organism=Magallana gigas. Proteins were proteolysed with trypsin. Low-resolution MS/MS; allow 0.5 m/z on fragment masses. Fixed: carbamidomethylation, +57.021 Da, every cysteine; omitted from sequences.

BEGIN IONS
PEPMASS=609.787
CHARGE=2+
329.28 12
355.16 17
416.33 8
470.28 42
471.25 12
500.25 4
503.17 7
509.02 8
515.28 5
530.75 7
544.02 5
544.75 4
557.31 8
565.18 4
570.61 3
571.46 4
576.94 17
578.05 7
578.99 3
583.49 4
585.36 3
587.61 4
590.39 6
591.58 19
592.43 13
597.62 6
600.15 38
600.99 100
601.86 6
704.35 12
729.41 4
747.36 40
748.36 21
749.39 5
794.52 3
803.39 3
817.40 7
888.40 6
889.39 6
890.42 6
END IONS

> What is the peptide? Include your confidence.
SANELNSSSPGR - 0.99

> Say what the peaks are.
329.28 [y(3)+], 416.33 [y(4)+], 503.17 [y(5)+], 515.28 [b(5)+], 590.39 [y(6)+], 600.99 [parent-H2O++], 704.35 [y(7)+], 803.39 [b(8)+], 817.40 [y(8)+], 890.42 [b(9)+]

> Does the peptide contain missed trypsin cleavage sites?
The peptide contains none.